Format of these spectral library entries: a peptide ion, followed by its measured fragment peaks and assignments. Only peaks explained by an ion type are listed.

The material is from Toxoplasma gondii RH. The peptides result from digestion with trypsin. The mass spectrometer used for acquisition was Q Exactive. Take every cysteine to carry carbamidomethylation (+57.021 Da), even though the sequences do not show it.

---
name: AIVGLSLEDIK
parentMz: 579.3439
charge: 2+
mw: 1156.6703
peakList:
- [84.081, 0.11, "imm. K-NH3"]
- [86.096, 0.86, "imm. L/I"]
- [129.103, 0.11, "y1-H2O+"]
- [147.113, 0.11, "y1+"]
- [157.098, 0.04, "int VG"]
- [157.134, 1.00, "a2+"]
- [185.129, 0.44, "b2+"]
- [201.124, 0.07, "int LS"]
- [260.198, 0.16, "y2+"]
- [284.197, 0.04, "b3+"]
- [341.219, 0.04, "b4+"]
- [375.224, 0.09, "y3+"]
- [445.192, 0.08, "int SLED"]
- [504.266, 0.04, "y4+"]
- [617.351, 0.05, "y5+"]
- [704.382, 0.18, "y6+"]
- [817.468, 0.03, "y7+"]
- [874.486, 0.21, "y8+"]
Match probability: 0.99

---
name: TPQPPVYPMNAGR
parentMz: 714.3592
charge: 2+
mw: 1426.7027
peakList:
- [101.071, 0.75, "imm. Q"]
- [136.076, 0.39, "imm. Y"]
- [158.093, 0.14, "y1-NH3+"]
- [171.113, 0.28, "a2+"]
- [175.119, 0.40, "y1+"]
- [181.098, 0.08, "b2-H2O+"]
- [199.108, 0.17, "b2+"]
- [309.158, 0.13, "b3-H2O+"]
- [327.168, 0.08, "b3+"]
- [457.244, 0.13, "int PPVY"]
- [502.754, 0.14, "y9++"]
- [551.280, 1.00, "y10++"]
- [645.316, 0.90, "y6+"]
- [808.379, 0.30, "y7+"]
- [1004.503, 0.69, "y9+"]
- [1101.550, 0.97, "y10+"]
Match probability: 0.99

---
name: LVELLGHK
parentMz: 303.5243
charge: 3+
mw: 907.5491
peakList:
- [72.081, 0.48, "imm. V"]
- [84.045, 0.04, "imm. E-H2O"]
- [84.081, 0.09, "imm. K-NH3"]
- [86.097, 1.00, "imm. L/I"]
- [102.055, 0.04, "imm. E"]
- [110.071, 0.14, "imm. H"]
- [129.102, 0.07, "y1-H2O+"]
- [147.113, 0.05, "y1+"]
- [167.093, 0.04, "int GH-CO"]
- [185.165, 0.17, "a2+"]
- [195.088, 0.14, "int GH"]
- [201.124, 0.12, "int VE-CO"]
- [213.160, 0.07, "b2+"]
- [229.119, 0.09, "int VE"]
- [266.162, 0.04, "y2-H2O+"]
- [284.174, 0.05, "y2+"]
- [308.172, 0.04, "int LGH"]
- [339.702, 0.01, "y6-H2O++"]
- [341.193, 0.13, "y3+"]
- [342.202, 0.05, "b3+"]
- [454.279, 0.07, "y4+"]
- [567.360, 0.04, "y5+"]
Match probability: 0.99